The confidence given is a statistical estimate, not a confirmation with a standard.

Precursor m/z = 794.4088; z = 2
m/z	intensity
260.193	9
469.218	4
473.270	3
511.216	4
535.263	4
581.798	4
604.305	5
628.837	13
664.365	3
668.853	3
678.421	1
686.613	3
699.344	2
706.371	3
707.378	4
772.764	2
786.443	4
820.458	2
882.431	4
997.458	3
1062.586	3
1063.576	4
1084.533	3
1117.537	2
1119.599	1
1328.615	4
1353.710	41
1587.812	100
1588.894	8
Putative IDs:
#1 SFPHGDKLFSPDLK: highly likely
Modifications: none
Mass error: -3.9 ppm
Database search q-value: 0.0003
Measured neutral mass: 1586.803 Da
Assigned peaks:
  260.193 y2
  469.218 b4
  535.263 internal PHGDK
  628.837 y11^2
  668.853 y12-NH3^2
  706.371 y6
  882.431 b8
  1062.586 y9
  1119.599 y10
  1328.615 b12
  1353.710 y12
  1587.812 prec

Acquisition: The protease here was trypsin.